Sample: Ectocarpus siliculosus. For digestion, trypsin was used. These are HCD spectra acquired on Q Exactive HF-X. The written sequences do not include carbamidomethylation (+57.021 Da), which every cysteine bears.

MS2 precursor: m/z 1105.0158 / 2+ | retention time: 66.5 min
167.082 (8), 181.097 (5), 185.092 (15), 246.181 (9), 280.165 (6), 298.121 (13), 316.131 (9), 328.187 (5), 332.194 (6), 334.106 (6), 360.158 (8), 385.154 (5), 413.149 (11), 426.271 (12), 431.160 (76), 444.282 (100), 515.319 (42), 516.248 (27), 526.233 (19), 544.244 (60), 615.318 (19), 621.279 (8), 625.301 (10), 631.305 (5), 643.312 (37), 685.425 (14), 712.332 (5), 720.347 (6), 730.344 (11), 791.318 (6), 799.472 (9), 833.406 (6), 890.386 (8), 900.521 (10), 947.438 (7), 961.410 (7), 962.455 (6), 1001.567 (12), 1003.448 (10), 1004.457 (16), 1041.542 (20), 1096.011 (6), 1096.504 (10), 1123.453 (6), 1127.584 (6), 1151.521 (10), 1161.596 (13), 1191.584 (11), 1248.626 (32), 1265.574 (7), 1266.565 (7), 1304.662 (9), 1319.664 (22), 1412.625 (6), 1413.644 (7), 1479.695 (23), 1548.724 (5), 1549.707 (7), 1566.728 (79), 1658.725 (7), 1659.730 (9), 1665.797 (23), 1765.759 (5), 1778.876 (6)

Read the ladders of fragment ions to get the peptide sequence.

The neutral mass calculated from the precursor m/z 1105.0158 and charge 2+ is 2208.017 Da.

From a start of water plus a proton (19.018), the y ions read from the C-terminal end:
y2 246.181: +227.163 = a gap that may be K + V (this step gives no order)
y4 444.282: +198.101 = a gap that may be P + T (this step gives no order)
y5 515.319: +71.037 = A
y7 685.425: +170.106 = a gap that may be A + V, or G + L/I (this step gives no order)
y8 799.472: +114.047 = N
y9 900.521: +101.049 = T
y10 1001.567: +101.046 = T
y11 1161.596: +160.029 = C(+57.02)
y12 1248.626: +87.030 = S
y13 1319.664: +71.038 = A
y14 1479.695: +160.031 = C(+57.02)
y15 1566.728: +87.033 = S
y16 1665.797: +99.069 = V
y17 1778.876: +113.079 = L/I
Remaining mass between the last y ion and MH+: 430.15 = a gap, not read here

Reading from the N-terminal end, the b series starts at a proton (1.007):
b2 185.092: +184.085 = a gap that may be P + S (this step gives no order)
b3 316.131: +131.039 = M
b4 431.160: +115.029 = D
b5 544.244: +113.084 = L/I
b6 643.312: +99.068 = V
b7 730.344: +87.032 = S
b9 961.410: +231.066 = a gap that may be A + C(+57.02) (this step gives no order)
b? 1765.759: +804.349 = a gap, not read here

The steps fix {184.085}MDLVSCASCTTN{170.106}A{198.101}{227.163}, where a mass stands for residues that they leave open. Read L as L or I.

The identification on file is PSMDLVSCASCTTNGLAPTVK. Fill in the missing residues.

184.085: PS, 184.085 by calculation
170.106: GL, 170.106 by calculation
198.101: PT, 198.100 by calculation
227.163: VK, 227.163 by calculation
Total: 2208.022 Da calculated, 2208.017 Da from the precursor.

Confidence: 99%
Explained peaks: y2 at 246.181; y4 at 444.282; y5 at 515.319; y7 at 685.425; y8 at 799.472; y9 at 900.521; y10 at 1001.567; y11 at 1161.596; y12 at 1248.626; y13 at 1319.664; y14 at 1479.695; y15 at 1566.728; y16 at 1665.797; y16^2 at 833.406; y17 at 1778.876; b2 at 185.092; b3 at 316.131; b4 at 431.160; b5 at 544.244; b6 at 643.312; b7 at 730.344; b9 at 961.410; b17 at 1765.759; y4-18 at 426.271; y15-18 at 1548.724; y15-17 at 1549.707; y19-17^2 at 1004.457; b2-18 at 167.082; b3-18 at 298.121; b4-18 at 413.149; b5-18 at 526.233; b6-18 at 625.301; b7-18 at 712.332; a5 at 516.248; a6 at 615.318; prec-18^2 at 1096.011; prec-17^2 at 1096.504; int. DLV at 328.187; int. SMD at 334.106; int. MDL at 360.158